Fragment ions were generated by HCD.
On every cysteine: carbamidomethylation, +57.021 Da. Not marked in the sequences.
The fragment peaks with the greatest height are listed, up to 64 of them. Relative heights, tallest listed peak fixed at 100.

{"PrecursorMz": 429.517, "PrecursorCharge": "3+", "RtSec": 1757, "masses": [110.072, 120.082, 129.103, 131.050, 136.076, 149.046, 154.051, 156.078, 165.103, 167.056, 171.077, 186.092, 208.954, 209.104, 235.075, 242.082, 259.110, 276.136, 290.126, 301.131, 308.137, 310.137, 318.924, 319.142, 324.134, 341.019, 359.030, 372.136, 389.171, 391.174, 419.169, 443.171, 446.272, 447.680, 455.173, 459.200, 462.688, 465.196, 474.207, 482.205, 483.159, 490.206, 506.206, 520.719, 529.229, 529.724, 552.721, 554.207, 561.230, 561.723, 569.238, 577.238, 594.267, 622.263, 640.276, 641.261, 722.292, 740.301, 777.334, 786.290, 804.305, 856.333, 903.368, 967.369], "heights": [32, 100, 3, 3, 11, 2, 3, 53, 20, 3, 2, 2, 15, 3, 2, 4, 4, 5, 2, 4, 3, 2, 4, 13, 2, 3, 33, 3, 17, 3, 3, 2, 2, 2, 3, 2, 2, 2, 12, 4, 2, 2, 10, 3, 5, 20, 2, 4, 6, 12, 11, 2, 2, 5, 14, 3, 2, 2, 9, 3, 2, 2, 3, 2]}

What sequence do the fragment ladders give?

Charge 3+ and m/z 429.517 put the neutral mass of the precursor at 1285.529 Da.

From a start of water plus a proton (19.018), the y ions read from the C-terminal end:
y1 156.078: +137.060 = H
y2 319.142: +163.064 = Y
y3 482.205: +163.063 = Y
y4 569.238: +87.033 = S
y5 640.276: +71.038 = A
y6 777.334: +137.058 = H
Last y ion to whole peptide (MH+): 509.20 = unidentified residues

The steps fix (509.20 Da)HASYYH, where a mass stands for residues that they leave open.

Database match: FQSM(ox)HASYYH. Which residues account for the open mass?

- FQSM(ox): calculated 509.194, observed 509.20
The peptide's calculated mass is 1285.519 Da.

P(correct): 99%
Fragment ions:
ion	m/z
y1 +H	156.078
y2 +Y	319.142
y3 +Y	482.205
y4 +S	569.238
y5 +A	640.276
y6 +H	777.334
y6(2+)	389.171
y7(2+) +M(ox)	462.688
y8(2+) +S	506.206
b2 +FQ	276.136
b5(2+) +SM(ox)H	324.134
y2-H2O	301.131
y5-H2O	622.263
y8-CH4SO(2+)	474.207
y9-H2O(2+)	561.230
y9-NH3(2+)	561.723
b2-NH3	259.110
internal HA	209.104
internal SM(ox)	235.075
internal SM(ox)H	372.136
internal SM(ox)HA	443.171
internal HASY	459.200
immonium H	110.072
immonium F	120.082
immonium Y	136.076